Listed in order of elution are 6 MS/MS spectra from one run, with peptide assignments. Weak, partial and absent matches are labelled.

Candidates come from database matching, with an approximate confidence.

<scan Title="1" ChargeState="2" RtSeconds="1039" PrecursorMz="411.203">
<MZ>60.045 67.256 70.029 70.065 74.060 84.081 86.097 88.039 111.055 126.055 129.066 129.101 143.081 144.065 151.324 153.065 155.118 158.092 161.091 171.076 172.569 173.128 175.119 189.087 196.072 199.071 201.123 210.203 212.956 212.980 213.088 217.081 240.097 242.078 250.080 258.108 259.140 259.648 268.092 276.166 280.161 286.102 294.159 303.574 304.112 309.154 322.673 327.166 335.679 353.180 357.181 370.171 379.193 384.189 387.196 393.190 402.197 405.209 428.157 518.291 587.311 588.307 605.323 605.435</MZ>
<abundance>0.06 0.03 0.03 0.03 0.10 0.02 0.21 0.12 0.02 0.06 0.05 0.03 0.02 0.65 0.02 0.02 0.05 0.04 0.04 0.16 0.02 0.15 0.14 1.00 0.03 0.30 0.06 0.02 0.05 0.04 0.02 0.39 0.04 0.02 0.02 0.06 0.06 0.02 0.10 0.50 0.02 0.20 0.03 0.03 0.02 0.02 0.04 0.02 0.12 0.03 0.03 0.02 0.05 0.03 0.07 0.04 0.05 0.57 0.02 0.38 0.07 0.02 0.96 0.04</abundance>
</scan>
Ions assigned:
- 60.045: immonium S
- 74.060: immonium T
- 86.097: immonium L/I
- 88.039: a1
- 158.092: y1-NH3
- 173.128: SL-CO internal
- 175.119: y1
- 189.087: a2
- 199.071: b2-H2O
- 201.123: SL internal
- 217.081: b2
- 259.140: y2-NH3
- 259.648: y4++
- 276.166: y2
- 286.102: b3-H2O
- 294.159: y5-H2O++
- 304.112: b3
- 387.196: y3-H2O
- 402.197: parent-H2O++
- 405.209: y3
- 518.291: y4
- 587.311: y5-H2O
- 605.323: y5
Best candidate: DTSLETR
Assignment confidence: 0.70
Alternative assignments: other, probability 0.30

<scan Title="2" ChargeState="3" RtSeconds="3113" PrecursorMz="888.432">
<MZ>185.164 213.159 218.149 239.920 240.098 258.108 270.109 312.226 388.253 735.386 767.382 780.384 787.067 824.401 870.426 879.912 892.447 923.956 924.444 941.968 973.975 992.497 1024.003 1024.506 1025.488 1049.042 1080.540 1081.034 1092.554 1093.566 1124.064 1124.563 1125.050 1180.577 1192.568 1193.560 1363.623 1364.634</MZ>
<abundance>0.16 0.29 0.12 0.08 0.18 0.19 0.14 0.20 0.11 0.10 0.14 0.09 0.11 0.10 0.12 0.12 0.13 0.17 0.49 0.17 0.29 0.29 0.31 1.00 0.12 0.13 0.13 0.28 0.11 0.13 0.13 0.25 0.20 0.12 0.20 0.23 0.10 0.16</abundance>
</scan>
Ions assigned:
- 218.149: y2
- 240.098: EQ-H2O internal
- 258.108: EQ internal
- 270.109: b3-H2O
- 388.253: y4
- 735.386: y14-CH4SO++
- 767.382: y14++
- 870.426: b9-NH3
- 879.912: y16-H2O++
- 892.447: y17-CH4SO++
- 924.444: y17++
- 973.975: y18++
- 992.497: y19-CH4SO++
- 1024.506: y19++
- 1049.042: y20-CH4SO++
- 1081.034: y20++
- 1092.554: y21-CH4SO++
- 1124.563: y21++
Best candidate: GTEQSITVAQDEGIRPN[+0.9840]TTM[+15.9949]EGLAK
Assignment confidence: 0.45
Alternative assignments: GTEQSITVAQ[+0.9840]DEGIRPNTTM[+15.9949]EGLAK, probability 0.30; other, probability 0.25
Too few site-determining ions to place the modification firmly.

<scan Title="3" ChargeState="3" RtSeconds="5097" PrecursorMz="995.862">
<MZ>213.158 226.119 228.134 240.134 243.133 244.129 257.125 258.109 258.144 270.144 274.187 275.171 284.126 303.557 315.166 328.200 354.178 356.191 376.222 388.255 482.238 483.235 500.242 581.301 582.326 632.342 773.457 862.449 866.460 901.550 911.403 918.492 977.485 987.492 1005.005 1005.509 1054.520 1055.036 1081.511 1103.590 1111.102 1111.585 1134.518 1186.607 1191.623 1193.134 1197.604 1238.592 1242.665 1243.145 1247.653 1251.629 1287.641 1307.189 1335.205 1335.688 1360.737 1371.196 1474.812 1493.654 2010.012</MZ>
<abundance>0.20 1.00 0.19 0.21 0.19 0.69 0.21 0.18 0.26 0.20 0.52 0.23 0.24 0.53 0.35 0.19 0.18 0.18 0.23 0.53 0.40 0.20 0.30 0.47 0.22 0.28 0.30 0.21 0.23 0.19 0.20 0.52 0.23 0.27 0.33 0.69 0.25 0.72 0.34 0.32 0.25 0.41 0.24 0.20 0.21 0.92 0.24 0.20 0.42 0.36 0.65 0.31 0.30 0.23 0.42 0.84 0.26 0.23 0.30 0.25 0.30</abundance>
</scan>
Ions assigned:
- 213.158: LV internal
- 226.119: b3-H2O
- 228.134: VAG internal
- 243.133: EL internal
- 244.129: b3
- 257.125: AGGA internal
- 258.144: y2-NH3
- 275.171: y2
- 315.166: b4
- 354.178: b5-H2O
- 376.222: VYL internal
- 388.255: y3
- 482.238: b7-H2O
- 500.242: b7
- 581.301: b8-H2O
- 773.457: y7
- 866.460: y16++
- 901.550: y8
- 1005.509: y18++
- 1055.036: y19++
- 1103.590: y10
- 1111.585: y20++
- 1193.134: y21++
- 1242.665: y22++
- 1247.653: y12
- 1335.205: y25++
- 1360.737: y13
- 1493.654: b15-NH3
- 2010.012: y18
Best candidate: GSVAGGAVYLVYDQ[+0.9840]ELLGSSDKSQAVLQK picked at isotope +2
Assignment confidence: 0.90
Alternative assignments: -

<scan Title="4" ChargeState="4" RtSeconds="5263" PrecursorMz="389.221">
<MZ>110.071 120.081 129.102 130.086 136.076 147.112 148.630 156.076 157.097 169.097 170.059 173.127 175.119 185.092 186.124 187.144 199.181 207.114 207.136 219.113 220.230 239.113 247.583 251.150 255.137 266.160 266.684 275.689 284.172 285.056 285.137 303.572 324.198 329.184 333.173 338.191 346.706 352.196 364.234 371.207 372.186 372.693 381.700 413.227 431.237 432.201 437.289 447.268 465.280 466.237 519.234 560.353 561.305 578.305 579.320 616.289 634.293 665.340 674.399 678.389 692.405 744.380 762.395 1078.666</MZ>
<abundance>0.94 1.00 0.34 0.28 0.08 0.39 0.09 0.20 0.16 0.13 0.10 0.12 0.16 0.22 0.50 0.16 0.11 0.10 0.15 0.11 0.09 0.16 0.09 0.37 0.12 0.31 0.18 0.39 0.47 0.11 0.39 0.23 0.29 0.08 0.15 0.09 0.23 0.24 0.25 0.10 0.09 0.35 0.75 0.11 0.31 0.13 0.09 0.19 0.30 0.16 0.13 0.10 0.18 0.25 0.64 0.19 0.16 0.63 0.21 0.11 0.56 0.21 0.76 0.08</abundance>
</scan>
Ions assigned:
- 110.071: immonium H
- 120.081: immonium F
- 129.102: y1-H2O
- 130.086: y1-NH3
- 147.112: y1
- 157.097: PS-CO internal
- 185.092: PS internal
- 199.181: a2
- 239.113: HT internal
- 251.150: LH internal
- 266.160: y2-H2O
- 284.172: y2
- 333.173: y5++
- 338.191: b6-NH3++
- 346.706: b6++
- 352.196: LHT internal
- 364.234: b3
- 372.693: y6-H2O++
- 381.700: y6++
- 413.227: y3-H2O
- 431.237: y3
- 432.201: FFH internal
- 437.289: a4
- 447.268: b4-H2O
- 465.280: b4
- 466.237: HTIN internal
- 519.234: SFFH internal
- 560.353: b5-H2O
- 578.305: y4
- 616.289: PSFFH internal
- 665.340: y5
- 674.399: b6-H2O
- 692.405: b6
- 744.380: y6-H2O
- 762.395: y6
Best candidate: LLHTINVPSFFHK picked at isotope +1
Assignment confidence: 0.99
Alternative assignments: -

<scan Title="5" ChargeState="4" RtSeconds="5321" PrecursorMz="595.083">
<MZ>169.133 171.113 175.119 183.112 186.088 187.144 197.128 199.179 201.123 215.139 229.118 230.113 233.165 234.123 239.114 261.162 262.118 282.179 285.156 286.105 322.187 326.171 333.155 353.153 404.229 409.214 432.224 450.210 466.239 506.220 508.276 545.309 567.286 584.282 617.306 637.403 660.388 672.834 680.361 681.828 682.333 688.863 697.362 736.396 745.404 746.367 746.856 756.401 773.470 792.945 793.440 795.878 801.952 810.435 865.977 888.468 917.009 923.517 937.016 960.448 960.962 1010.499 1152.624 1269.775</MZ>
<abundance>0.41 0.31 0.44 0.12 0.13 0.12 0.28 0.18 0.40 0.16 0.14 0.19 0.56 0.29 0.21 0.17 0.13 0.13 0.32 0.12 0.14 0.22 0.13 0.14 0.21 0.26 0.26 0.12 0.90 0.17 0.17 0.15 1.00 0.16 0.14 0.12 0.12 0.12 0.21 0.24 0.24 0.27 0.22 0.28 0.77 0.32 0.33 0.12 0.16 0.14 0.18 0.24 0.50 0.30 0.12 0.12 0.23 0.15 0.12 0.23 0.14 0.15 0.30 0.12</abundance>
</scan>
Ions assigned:
- 171.113: b2
- 175.119: y1
- 186.088: AN internal
- 187.144: IT-CO internal
- 197.128: IT-H2O internal
- 201.123: DL-CO internal
- 215.139: IT internal
- 229.118: DL internal
- 230.113: TQ internal
- 234.123: NF-CO internal
- 262.118: NF internal
- 285.156: b3
- 322.187: y2
- 333.155: ANF internal
- 404.229: a4
- 409.214: y3
- 432.224: b4
- 466.239: y4
- 545.309: b5
- 567.286: y5
- 680.361: y6
- 688.863: y13++
- 736.396: y14-H2O++
- 745.404: y14++
- 756.401: b7-H2O
- 792.945: y15-H2O++
- 793.440: y15-NH3++
- 801.952: y15++
- 865.977: y16++
- 1010.499: y10
- 1269.775: b11
Best candidate: VANFITQILLRPGASDLTGSFR picked at isotope +1
Assignment confidence: 0.99
Alternative assignments: -

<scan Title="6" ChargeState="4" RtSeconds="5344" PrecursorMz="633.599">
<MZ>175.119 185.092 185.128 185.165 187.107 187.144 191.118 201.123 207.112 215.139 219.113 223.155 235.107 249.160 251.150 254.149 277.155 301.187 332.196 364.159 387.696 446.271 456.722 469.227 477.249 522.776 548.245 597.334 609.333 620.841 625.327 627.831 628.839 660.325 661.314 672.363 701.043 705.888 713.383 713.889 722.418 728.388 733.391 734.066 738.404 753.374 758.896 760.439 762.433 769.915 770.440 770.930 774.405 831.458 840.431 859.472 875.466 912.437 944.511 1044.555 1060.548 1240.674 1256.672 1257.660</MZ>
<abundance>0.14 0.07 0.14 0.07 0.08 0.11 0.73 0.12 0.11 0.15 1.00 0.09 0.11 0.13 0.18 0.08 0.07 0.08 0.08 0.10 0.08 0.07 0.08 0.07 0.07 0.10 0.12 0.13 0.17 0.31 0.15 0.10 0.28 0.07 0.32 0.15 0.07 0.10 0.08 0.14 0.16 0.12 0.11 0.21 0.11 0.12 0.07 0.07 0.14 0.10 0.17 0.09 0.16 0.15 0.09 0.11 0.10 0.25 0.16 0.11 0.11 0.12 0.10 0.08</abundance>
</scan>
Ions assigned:
- 175.119: y1
- 191.118: a2
- 219.113: b2
- 332.196: b3
- 364.159: PEH internal
- 446.271: y4
- 522.776: y9++
- 548.245: PSPEH internal
- 597.334: y16+++
- 609.333: y5
- 628.839: y11++
- 713.889: y13++
- 722.418: y6
- 734.066: y20+++
- 770.440: y14++
- 859.472: y7
- 1044.555: y9
- 1256.672: y11
Best candidate: FALPSPEHILGLP[+15.9949]VGQHIYLSAR
Assignment confidence: 0.20
Alternative assignments: FALPSPEH[+15.9949]ILGLPVGQHIYLSAR, probability 0.20; FALP[+15.9949]SPEHILGLPVGQHIYLSAR, probability 0.10; FALPSP[+15.9949]EHILGLPVGQHIYLSAR, probability 0.10; other, probability 0.40
Too few site-determining ions to place the modification firmly.

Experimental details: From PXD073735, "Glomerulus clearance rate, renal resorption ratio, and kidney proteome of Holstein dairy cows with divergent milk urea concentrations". Species of origin: Bos taurus. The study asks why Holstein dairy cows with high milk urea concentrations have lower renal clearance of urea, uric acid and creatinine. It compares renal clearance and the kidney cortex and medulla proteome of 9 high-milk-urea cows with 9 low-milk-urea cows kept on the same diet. The sample: strain: German Holstein; material: kidney cortex and medulla; medium: total mixed ration, 15% crude protein. Digestion: trypsin. Acquisition was done on Q Exactive HF.